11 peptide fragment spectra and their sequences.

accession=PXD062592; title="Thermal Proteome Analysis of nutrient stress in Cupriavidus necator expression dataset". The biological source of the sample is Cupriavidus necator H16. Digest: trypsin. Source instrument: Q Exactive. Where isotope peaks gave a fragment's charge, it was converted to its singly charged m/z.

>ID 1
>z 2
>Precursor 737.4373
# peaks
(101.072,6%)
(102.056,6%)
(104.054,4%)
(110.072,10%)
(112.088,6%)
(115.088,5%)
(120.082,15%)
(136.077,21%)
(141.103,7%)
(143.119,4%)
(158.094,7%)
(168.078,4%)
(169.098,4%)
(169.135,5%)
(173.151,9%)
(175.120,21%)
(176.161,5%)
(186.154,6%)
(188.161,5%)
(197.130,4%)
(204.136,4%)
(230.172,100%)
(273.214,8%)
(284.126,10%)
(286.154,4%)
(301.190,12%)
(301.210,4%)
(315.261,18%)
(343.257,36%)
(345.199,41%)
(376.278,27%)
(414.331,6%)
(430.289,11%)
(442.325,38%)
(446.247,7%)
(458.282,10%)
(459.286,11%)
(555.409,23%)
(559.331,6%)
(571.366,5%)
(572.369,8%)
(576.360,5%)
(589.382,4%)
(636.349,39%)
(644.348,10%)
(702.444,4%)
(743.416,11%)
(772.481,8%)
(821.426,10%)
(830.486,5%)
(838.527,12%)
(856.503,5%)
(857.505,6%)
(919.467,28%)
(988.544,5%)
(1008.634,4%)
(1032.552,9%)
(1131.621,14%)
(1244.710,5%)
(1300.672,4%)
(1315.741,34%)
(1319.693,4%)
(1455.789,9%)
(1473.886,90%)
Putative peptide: (tmt)-LVIPADLGYGAR [near certain, 99%]
Ions assigned: imm(R-NH3) at 112.088; imm(Y) at 136.077; y1-NH3 at 158.094; y1 at 175.120; whole tag at 230.172; internal-PAD at 284.126; y3-NH3 at 286.154; a1 at 315.261; b1 at 343.257; a2 at 414.331; b2 at 442.325; b3 at 555.409; y6 at 636.349; b6 at 838.527; y9 at 919.467; b8 at 1008.634; y10 at 1032.552; y11 at 1131.621

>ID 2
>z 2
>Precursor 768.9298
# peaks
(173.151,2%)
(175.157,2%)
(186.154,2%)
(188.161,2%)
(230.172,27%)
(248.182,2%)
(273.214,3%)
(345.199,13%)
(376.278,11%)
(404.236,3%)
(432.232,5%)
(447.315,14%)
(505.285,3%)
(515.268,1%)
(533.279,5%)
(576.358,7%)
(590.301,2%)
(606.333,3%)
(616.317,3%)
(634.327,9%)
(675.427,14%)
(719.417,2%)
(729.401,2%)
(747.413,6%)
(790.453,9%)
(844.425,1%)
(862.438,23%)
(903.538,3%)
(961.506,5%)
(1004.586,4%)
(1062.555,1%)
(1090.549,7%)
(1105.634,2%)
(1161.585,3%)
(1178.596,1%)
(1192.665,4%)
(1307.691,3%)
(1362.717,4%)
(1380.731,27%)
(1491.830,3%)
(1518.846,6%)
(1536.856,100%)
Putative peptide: (tmt)-DSTTIDVEAK(tmt) [near certain, 99%]
Ions assigned: whole tag at 230.172; b1 at 345.199; y1 at 376.278; a2 at 404.236; b2 at 432.232; y2 at 447.315; a3 at 505.285; b3-H2O at 515.268; b3 at 533.279; y3 at 576.358; a4 at 606.333; b4-H2O at 616.317; b4 at 634.327; y4 at 675.427; a5 at 719.417; b5-H2O at 729.401; b5 at 747.413; y5 at 790.453; b6-H2O at 844.425; b6 at 862.438; y6 at 903.538; b7 at 961.506; y7 at 1004.586; a8 at 1062.555; b8 at 1090.549; y8 at 1105.634; b9 at 1161.585; y9 at 1192.665; parent at 1536.856

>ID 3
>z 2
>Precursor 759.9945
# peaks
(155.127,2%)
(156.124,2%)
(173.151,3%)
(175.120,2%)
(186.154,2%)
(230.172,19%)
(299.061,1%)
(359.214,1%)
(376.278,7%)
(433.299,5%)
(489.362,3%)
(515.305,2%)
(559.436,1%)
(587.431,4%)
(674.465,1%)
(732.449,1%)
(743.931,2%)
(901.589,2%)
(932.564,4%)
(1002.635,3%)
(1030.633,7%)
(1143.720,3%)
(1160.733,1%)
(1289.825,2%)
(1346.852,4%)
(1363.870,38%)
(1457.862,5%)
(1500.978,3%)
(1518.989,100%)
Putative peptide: (tmt)-K(tmt)SLNEIK(tmt) [very likely, 90%]
Ions assigned: whole tag at 230.172; y1 at 376.278; y2 at 489.362; a1 at 559.436; b1 at 587.431; b2 at 674.465; y4 at 732.449; b4 at 901.589; y6 at 932.564; a5 at 1002.635; b5 at 1030.633; b6 at 1143.720; parent at 1518.989

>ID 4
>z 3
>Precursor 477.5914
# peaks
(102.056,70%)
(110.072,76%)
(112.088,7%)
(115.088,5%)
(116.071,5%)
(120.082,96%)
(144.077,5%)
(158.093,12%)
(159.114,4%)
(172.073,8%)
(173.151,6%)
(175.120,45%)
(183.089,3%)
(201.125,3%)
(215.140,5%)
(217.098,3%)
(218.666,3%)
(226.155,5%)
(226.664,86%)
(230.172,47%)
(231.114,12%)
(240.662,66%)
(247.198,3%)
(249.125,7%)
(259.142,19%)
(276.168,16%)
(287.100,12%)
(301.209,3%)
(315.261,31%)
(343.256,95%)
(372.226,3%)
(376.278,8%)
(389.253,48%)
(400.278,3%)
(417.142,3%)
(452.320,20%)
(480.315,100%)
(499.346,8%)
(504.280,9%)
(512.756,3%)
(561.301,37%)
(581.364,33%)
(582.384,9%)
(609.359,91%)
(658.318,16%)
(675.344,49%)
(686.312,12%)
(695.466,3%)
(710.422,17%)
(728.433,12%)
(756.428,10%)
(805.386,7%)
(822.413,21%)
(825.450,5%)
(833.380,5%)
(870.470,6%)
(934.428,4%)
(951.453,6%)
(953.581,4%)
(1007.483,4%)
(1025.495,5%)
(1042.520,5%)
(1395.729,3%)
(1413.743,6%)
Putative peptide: (tmt)-LHEFNGDITR [near certain, 99%]
Ions assigned: imm(E) at 102.056; imm(H) at 110.072; imm(R-NH3) at 112.088; imm(F) at 120.082; internal-NG-CO at 144.077; y1-NH3 at 158.093; internal-NG at 172.073; y1 at 175.120; internal-IT at 215.140; whole tag at 230.172; b2(2+) at 240.662; y2-NH3 at 259.142; y2 at 276.168; internal-NGD at 287.100; a1 at 315.261; b1 at 343.256; y3-NH3 at 372.226; y3 at 389.253; a2 at 452.320; b2 at 480.315; y4 at 504.280; b7-H2O(2+) at 512.756; y5 at 561.301; a3 at 581.364; b3 at 609.359; y6-NH3 at 658.318; y6 at 675.344; a4 at 728.433; b4 at 756.428; y7-NH3 at 805.386; y7 at 822.413; b5 at 870.470; y8-NH3 at 934.428; y8 at 951.453; b7-NH3 at 1025.495; b7 at 1042.520

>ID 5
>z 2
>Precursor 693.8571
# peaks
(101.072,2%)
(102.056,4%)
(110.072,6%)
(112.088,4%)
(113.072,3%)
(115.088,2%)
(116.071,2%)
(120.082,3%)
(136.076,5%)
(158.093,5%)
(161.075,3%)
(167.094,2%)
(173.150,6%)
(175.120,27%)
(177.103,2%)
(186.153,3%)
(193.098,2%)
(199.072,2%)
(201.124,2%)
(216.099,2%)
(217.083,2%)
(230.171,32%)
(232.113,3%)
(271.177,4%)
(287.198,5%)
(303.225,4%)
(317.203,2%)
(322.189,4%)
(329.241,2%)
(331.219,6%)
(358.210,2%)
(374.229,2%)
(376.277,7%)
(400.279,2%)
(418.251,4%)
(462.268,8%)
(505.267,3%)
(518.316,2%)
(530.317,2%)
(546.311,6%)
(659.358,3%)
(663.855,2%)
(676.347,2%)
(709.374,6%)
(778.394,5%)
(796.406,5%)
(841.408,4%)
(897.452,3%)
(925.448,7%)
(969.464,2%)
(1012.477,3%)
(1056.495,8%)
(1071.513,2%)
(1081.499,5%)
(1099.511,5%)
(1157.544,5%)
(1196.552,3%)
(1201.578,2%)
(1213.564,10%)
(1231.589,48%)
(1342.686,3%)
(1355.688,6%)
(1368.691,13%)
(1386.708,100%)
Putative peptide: (tmt)-TSQYSESSIR [near certain, 99%]
Ions assigned: imm(Q) at 101.072; imm(E) at 102.056; imm(R-NH3) at 112.088; imm(Y) at 136.076; y1-NH3 at 158.093; y1 at 175.120; whole tag at 230.171; y2-NH3 at 271.177; a1 at 303.225; b1 at 331.219; y3-NH3 at 358.210; b2 at 418.251; y4 at 462.268; a3 at 518.316; b3 at 546.311; b4 at 709.374; b5-H2O at 778.394; b5 at 796.406; y7 at 841.408; a6 at 897.452; b6 at 925.448; y8 at 969.464; b7 at 1012.477; y9 at 1056.495; a8 at 1071.513; b8-H2O at 1081.499; b8 at 1099.511; parent at 1386.708

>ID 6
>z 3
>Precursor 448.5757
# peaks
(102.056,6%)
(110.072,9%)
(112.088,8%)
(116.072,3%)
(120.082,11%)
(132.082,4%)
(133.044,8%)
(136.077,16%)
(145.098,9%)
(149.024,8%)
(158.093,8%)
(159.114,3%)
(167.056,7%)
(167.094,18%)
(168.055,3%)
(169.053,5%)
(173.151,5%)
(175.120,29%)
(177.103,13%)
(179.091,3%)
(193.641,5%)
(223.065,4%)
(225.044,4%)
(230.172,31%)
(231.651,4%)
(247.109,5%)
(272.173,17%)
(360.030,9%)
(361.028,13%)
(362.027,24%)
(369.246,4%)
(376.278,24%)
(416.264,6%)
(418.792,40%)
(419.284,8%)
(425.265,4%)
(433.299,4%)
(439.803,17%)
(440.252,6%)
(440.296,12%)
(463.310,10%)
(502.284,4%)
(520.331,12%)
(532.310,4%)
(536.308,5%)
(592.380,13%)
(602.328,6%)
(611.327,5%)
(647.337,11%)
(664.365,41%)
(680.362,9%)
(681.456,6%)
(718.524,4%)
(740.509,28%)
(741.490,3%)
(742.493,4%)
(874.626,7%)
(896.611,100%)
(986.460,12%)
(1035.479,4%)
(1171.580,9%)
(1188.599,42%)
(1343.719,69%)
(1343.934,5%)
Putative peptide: (tmt)-RYDC(cam)GSK(tmt) [near certain, 99%]
Ions assigned: imm(R-NH3) at 112.088; imm(C(cam)) at 133.044; imm(Y) at 136.077; b1(2+) at 193.641; whole tag at 230.172; y1 at 376.278; y2 at 463.310; y3 at 520.331; b2-NH3 at 532.310; b3-NH3 at 647.337; b3 at 664.365; y4 at 680.362; parent at 1343.719

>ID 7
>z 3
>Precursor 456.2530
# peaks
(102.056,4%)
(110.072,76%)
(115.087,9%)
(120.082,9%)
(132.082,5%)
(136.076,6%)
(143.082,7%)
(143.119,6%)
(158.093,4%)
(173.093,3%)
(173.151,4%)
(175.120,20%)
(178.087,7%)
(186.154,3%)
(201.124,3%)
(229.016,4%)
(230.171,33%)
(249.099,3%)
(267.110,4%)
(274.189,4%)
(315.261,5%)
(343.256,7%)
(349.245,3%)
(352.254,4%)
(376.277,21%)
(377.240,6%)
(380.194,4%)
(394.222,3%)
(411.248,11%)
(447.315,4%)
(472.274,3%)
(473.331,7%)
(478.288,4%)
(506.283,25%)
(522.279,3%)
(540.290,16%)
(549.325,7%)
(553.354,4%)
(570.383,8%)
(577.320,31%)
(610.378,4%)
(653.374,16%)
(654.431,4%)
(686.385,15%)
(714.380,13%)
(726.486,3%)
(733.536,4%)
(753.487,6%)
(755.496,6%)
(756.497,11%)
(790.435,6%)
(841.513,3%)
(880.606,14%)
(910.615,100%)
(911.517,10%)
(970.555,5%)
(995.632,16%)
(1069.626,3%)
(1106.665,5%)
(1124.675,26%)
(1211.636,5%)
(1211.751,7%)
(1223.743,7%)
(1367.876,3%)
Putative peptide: (tmt)-FEAHLEHVR [near certain, 99%]
Ions assigned: imm(E) at 102.056; imm(H) at 110.072; imm(F) at 120.082; y1-NH3 at 158.093; y1 at 175.120; whole tag at 230.171; y2 at 274.189; a1 at 349.245; b1 at 377.240; internal-HLE at 380.194; y3-NH3 at 394.222; y3 at 411.248; a2 at 478.288; b2 at 506.283; y4-H2O at 522.279; y4 at 540.290; a3 at 549.325; b3 at 577.320; y5 at 653.374; a4 at 686.385; b4 at 714.380; y6 at 790.435

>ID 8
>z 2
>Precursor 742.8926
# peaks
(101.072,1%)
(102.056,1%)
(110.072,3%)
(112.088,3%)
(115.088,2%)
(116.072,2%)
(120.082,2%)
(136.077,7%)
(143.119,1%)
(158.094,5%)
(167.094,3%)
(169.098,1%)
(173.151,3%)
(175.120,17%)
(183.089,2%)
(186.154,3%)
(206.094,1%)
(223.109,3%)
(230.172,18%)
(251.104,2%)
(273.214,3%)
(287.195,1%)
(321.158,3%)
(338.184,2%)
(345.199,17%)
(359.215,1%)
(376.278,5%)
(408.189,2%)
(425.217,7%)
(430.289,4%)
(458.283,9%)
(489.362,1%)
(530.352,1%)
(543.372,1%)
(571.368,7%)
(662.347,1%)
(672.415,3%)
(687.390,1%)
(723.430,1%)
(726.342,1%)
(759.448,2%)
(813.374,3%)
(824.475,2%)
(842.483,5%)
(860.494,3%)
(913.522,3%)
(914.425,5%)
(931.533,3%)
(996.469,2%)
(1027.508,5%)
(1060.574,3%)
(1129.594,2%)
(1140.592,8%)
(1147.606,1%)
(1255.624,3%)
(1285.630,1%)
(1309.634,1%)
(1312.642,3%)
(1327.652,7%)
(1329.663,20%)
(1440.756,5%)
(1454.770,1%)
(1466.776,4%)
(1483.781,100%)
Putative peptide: (tmt)-DILTSTAESYR [near certain, 99%]
Ions assigned: imm(E) at 102.056; imm(R-NH3) at 112.088; imm(Y) at 136.077; y1-NH3 at 158.094; y1 at 175.120; whole tag at 230.172; y2-NH3 at 321.158; y2 at 338.184; b1 at 345.199; y3-NH3 at 408.189; y3 at 425.217; a2 at 430.289; b2 at 458.283; a3 at 543.372; b3 at 571.368; b4 at 672.415; y6 at 726.342; b5 at 759.448; y7 at 813.374; b6-H2O at 842.483; b6 at 860.494; b7-H2O at 913.522; y8 at 914.425; b7 at 931.533; y9 at 1027.508; b8 at 1060.574; b9-H2O at 1129.594; y10 at 1140.592; b9 at 1147.606

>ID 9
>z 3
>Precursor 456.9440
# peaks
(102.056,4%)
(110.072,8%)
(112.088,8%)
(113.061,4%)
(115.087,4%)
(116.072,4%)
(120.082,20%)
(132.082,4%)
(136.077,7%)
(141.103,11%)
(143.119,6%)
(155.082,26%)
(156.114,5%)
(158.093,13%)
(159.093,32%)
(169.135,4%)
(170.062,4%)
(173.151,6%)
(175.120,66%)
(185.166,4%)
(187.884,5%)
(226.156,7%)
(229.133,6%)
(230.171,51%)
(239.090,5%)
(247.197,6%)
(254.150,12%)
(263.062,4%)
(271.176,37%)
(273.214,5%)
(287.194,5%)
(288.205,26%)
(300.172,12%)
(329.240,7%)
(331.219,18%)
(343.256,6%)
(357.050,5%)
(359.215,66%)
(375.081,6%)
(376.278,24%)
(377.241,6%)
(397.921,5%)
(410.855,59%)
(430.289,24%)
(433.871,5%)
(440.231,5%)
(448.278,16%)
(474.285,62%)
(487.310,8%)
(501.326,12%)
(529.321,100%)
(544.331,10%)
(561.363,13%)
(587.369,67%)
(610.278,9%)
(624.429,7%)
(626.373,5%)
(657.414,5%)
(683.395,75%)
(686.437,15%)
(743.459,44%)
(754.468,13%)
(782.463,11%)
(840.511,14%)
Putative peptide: (tmt)-EVAPGVLWLR [near certain, 99%]
Ions assigned: imm(E) at 102.056; imm(R-NH3) at 112.088; internal-PG at 155.082; y1-NH3 at 158.093; imm(W) at 159.093; y1 at 175.120; y3-NH3(2+) at 229.133; whole tag at 230.171; internal-PGV at 254.150; y2-NH3 at 271.176; y2 at 288.205; internal-LW at 300.172; a1 at 331.219; b1 at 359.215; a2 at 430.289; y3 at 474.285; a3 at 501.326; b3 at 529.321; y4 at 587.369; b4 at 626.373; b5 at 683.395; y5 at 686.437; y6 at 743.459; a6 at 754.468; b6 at 782.463; y7 at 840.511

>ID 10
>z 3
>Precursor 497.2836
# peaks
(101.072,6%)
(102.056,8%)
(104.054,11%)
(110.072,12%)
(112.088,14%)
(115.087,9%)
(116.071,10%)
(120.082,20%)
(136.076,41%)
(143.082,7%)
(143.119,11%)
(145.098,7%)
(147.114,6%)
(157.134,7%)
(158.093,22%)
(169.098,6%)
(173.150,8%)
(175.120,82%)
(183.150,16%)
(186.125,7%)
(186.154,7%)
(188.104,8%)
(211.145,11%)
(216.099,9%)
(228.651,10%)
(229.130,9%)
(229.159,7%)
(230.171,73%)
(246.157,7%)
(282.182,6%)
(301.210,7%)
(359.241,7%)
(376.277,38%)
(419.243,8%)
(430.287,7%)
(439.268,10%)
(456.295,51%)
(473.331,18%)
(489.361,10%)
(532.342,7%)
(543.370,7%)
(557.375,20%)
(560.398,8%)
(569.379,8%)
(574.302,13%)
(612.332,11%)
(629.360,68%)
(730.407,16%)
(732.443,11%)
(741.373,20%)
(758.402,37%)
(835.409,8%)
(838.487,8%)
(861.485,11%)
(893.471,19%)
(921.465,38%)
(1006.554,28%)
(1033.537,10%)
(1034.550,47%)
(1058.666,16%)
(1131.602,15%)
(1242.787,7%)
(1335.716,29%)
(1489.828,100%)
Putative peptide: (tmt)-ARGDEYLPLAR [near certain, 99%]
Ions assigned: imm(E) at 102.056; imm(R-NH3) at 112.088; imm(Y) at 136.076; y1-NH3 at 158.093; y1 at 175.120; internal-LP-CO at 183.150; internal-LP at 211.145; y4(2+) at 228.651; y2-NH3 at 229.130; b2(2+) at 229.159; whole tag at 230.171; y2 at 246.157; internal-PLA at 282.182; b1 at 301.210; y3 at 359.241; y4-NH3 at 439.268; y4 at 456.295; y5 at 569.379; b4-NH3 at 612.332; b4 at 629.360; a5 at 730.407; y6 at 732.443; b5-NH3 at 741.373; b5 at 758.402; y7 at 861.485; a6 at 893.471; b6 at 921.465; a7 at 1006.554; y9 at 1033.537; b7 at 1034.550; b8 at 1131.602

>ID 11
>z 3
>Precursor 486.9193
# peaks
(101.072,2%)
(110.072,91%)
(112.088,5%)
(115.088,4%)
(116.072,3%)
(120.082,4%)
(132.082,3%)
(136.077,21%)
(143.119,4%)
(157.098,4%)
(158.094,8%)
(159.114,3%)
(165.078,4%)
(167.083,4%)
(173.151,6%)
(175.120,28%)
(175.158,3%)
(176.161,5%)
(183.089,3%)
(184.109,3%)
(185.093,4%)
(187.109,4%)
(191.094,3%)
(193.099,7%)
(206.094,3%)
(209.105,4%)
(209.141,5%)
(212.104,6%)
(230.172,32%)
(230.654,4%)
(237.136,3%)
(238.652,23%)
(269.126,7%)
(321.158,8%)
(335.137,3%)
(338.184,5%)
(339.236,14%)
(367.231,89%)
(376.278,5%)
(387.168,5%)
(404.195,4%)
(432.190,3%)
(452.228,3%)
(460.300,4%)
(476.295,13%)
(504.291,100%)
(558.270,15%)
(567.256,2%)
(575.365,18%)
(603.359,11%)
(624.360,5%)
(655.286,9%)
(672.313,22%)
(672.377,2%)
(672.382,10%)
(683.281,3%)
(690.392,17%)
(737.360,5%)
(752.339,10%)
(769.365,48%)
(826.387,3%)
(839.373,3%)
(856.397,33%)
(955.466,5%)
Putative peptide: (tmt)-HHVSPNGYYR [near certain, 99%]
Ions assigned: imm(H) at 110.072; imm(R-NH3) at 112.088; imm(Y) at 136.077; internal-SP-CO at 157.098; y1-NH3 at 158.094; internal-VS-CO at 159.114; internal-SP-H2O at 167.083; y1 at 175.120; internal-PN-CO at 184.109; internal-SP at 185.093; internal-VS at 187.109; internal-HV-CO at 209.141; internal-PN at 212.104; whole tag at 230.172; internal-HV at 237.136; internal-PNG at 269.126; y2-NH3 at 321.158; internal-NGY at 335.137; y2 at 338.184; a1 at 339.236; b1 at 367.231; internal-PNGY at 432.190; a2 at 476.295; b2 at 504.291; y4 at 558.270; a3 at 575.365; b3 at 603.359; y5-NH3 at 655.286; y5 at 672.313; b4-H2O at 672.377; b4 at 690.392; y6-NH3 at 752.339; y6 at 769.365; y7-NH3 at 839.373; y7 at 856.397; y8 at 955.466